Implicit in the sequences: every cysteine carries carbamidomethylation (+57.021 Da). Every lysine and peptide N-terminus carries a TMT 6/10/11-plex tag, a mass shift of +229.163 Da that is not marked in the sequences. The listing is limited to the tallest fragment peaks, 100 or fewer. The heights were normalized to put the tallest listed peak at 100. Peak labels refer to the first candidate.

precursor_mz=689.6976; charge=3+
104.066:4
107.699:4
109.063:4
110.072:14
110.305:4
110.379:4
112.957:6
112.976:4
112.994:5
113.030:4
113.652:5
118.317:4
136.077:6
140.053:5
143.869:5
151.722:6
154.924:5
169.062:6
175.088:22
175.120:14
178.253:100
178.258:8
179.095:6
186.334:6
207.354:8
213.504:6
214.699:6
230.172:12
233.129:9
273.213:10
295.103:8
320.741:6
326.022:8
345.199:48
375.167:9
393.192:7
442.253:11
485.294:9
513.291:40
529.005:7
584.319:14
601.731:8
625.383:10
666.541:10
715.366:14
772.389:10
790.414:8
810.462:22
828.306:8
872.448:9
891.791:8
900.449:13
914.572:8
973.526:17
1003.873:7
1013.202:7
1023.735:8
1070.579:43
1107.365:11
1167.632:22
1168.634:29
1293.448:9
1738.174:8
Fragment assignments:
175.120: y1+ +R
625.383: y5+
810.462: y7+ +NA
973.526: y8+ +Y
1070.579: y9+ +P
1167.632: y10+ +P
584.319: y10++
345.199: b1+ +D
442.253: b2+ +P
513.291: b3+ +A
715.366: b4+ +W[+15.9949]
772.389: b5+ +G
900.449: b6+ +Q
485.294: a3+
872.448: a6+
375.167: int PYN
110.072: imm(H)
136.077: imm(Y)
230.172: intact tag
1168.634: y10+ M+1
Candidates, best first:
1. DPAW[+15.9949]GQPPYNAHTVLR (0.90)
Molecular formula: C91[13C]4H140N25[15N]O26; Theoretical neutral mass: 2066.0537 Da; Precursor error: +8.4 ppm; Bonds covered: 11 of 15; Protein's organism: Desulfitobacterium hafniense; Measured neutral mass: 2066.071 Da

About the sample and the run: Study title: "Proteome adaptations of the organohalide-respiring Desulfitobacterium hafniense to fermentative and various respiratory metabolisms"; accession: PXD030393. organism=Desulfitobacterium hafniense DCB-2. Conditions of this sample: strain: DCB-2; material: cells; extract: OFF-Gel peptide fraction; fraction: 10. The protein sample was treated with trypsin for digestion. Precursors were fragmented using HCD; instrument: Orbitrap Fusion Lumos.